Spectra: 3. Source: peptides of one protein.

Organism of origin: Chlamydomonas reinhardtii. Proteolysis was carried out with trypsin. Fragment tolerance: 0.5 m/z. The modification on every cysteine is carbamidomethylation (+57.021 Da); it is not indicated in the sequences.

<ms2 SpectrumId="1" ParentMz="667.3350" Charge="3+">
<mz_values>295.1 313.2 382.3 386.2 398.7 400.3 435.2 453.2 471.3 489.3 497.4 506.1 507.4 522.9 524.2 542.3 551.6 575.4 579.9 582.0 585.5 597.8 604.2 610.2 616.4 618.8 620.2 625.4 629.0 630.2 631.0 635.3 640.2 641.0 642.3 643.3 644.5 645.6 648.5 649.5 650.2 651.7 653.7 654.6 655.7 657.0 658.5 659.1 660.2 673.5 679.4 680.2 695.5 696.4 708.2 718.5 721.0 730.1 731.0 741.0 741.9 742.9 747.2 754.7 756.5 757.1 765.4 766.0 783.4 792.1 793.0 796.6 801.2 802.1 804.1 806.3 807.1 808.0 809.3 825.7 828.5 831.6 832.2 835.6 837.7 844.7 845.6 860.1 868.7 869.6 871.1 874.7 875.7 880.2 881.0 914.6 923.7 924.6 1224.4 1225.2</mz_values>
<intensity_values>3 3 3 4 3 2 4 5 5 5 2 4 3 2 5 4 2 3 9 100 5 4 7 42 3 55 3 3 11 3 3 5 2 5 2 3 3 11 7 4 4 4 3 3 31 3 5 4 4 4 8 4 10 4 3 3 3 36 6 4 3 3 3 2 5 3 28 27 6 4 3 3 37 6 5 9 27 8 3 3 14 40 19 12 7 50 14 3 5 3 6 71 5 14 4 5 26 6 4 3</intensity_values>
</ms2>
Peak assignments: 497.4 = y4, 695.5 = y6, 796.6 = y7, 629.0 = y12++, 730.1 = y14++, 765.4 = y15++, 844.7 = y17++, 880.2 = y18++, 923.7 = y19++, 313.2 = b4, 471.3 = b6, 542.3 = b7, 643.3 = b8, 831.6 = b10, 835.6 = y17-H2O++, 801.2 = y16++ or b18++, 696.4 = y6 iso1
First choice: GPSASAATTSNTSATPTPKPR
Confidence: 0.99
Competing matches: none close

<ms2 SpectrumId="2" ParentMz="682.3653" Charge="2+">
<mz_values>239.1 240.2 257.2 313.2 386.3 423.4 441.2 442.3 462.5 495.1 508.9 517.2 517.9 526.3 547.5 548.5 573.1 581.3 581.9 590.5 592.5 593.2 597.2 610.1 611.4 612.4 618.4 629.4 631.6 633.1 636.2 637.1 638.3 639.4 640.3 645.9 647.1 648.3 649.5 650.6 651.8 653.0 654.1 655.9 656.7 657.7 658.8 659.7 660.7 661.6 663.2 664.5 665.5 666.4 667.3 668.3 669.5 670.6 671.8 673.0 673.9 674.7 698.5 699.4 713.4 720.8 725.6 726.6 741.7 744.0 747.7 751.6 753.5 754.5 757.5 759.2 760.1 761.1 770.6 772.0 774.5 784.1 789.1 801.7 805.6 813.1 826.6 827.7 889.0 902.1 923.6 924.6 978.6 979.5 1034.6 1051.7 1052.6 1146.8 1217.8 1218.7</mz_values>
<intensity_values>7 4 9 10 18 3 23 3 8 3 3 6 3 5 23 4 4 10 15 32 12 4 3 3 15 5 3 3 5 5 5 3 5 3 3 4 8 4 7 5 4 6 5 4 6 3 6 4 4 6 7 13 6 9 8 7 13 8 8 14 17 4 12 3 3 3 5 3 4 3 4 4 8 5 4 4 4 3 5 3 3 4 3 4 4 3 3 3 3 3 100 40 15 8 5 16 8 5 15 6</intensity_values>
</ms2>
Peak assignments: 386.3 = y4, 611.4 = y6, 698.5 = y7, 826.6 = y8, 923.6 = y9, 1051.7 = y10, 590.5 = y11++, 647.1 = y12++, 313.2 = b3, 441.2 = b4, 666.4 = b6, 753.5 = b7, 978.6 = b9, 1146.8 = b11, 1217.8 = b12, 1034.6 = y10-NH3, 442.3 = b4 iso1, 612.4 = y6 iso1, 699.4 = y7 iso1, 754.5 = b7 iso1, 924.6 = y9 iso1, 979.5 = b9 iso1, 1052.6 = y10 iso1, 1218.7 = b12 iso1
First choice: ALQQPQSPQPAAK
Confidence: 0.99
Competing matches: none close

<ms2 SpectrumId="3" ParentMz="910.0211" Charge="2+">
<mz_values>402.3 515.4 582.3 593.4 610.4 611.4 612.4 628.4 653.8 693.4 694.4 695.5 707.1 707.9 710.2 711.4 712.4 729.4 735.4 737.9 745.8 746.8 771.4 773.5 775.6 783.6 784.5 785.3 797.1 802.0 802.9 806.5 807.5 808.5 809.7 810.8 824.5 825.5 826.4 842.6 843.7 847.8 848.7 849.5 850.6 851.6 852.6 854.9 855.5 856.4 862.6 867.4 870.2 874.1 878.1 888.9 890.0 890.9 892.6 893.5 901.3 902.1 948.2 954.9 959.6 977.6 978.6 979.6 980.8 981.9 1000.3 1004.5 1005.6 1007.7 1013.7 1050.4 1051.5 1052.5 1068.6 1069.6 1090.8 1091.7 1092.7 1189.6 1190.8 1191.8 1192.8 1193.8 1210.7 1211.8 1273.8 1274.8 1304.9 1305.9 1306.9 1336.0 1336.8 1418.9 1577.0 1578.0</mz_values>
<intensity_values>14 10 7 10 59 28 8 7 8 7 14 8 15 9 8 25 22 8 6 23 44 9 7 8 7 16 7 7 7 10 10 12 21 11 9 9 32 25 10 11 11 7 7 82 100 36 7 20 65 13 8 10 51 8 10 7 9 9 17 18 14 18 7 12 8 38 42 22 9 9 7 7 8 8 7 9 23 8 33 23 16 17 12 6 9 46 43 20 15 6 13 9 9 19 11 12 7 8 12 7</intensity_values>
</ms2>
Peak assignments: 610.4 = y6, 849.5 = y9, 977.6 = y10, 1090.8 = y11, 1191.8 = y12, 1304.9 = y13, 402.3 = b3, 515.4 = b4, 628.4 = b5, 729.4 = b6, 842.6 = b7, 593.4 = y6-NH3, 735.4 = y8-NH3, 959.6 = y10-H2O, 711.4 = b6-H2O, 824.5 = b7-H2O, 901.3 = parent-H2O++, 1192.8 = y12 iso1
First choice: NTWLLTLKPAAPPTAPK
Confidence: 0.99
Competing matches: none close

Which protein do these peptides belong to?
Translation initiation factor 3 C-terminal domain-containing protein (CHLRE_09g398215v5, A0A2K3DER8).

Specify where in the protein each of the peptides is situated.
GPSASAATTSNTSATPTPKPR (203-223), ALQQPQSPQPAAK (249-261), NTWLLTLKPAAPPTAPK (334-350).

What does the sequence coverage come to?
They cover 14% of the protein, 51 of its 376 residues.